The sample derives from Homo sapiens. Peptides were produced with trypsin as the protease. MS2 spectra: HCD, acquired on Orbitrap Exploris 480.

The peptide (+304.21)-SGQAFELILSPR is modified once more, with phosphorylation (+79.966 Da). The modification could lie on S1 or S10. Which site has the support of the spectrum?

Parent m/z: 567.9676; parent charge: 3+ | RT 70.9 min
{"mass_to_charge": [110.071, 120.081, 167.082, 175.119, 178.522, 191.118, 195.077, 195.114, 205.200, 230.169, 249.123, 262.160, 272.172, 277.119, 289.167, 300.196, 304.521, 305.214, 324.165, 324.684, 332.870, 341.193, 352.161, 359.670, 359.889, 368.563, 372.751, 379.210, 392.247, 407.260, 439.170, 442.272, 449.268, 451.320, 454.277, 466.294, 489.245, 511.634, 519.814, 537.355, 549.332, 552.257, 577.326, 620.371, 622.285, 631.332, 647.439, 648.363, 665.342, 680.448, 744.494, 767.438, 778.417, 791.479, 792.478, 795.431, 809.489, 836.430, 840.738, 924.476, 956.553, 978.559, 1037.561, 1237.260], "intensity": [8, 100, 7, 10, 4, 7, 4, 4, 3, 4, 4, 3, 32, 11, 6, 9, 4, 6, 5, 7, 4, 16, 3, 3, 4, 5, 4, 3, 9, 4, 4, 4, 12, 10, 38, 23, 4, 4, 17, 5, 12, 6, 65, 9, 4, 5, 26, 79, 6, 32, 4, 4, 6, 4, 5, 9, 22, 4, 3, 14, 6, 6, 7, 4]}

With the modification on S10 there is a fit to b3 at 577.326, b4 at 648.363 and b6 at 924.476; with it on S1 there is not. The modification sits at S10, so the peptide is (+304.21)-SGQAFELILS(+79.97)PR.

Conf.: 99%
Fragment assignments:
| m/z | ion |
|---|---|
| 175.119 | y1 +R |
| 272.172 | y2 +P |
| 439.170 | y3 +S(+79.97) |
| 552.257 | y4 +L |
| 665.342 | y5 +I |
| 778.417 | y6 +L |
| 392.247 | b1 +(+304.21)-S |
| 449.268 | b2 +G |
| 577.326 | b3 +Q |
| 648.363 | b4 +A |
| 795.431 | b5 +F |
| 924.476 | b6 +E |
| 1037.561 | b7 +L |
| 341.193 | y3-H3PO4 |
| 454.277 | y4-H3PO4 |
| 324.165 | y5-H2O++ |
| 680.448 | y6-H3PO4 |
| 809.489 | y7-H3PO4 |
| 956.553 | y8-H3PO4 |
| 631.332 | b4-NH3 |
| 549.332 | a3 |
| 620.371 | a4 |
| 767.438 | a5 |
| 249.123 | internal-FE-CO |
| 277.119 | internal-FE |
| 120.081 | imm. F |
| 305.214 | cleaved tag |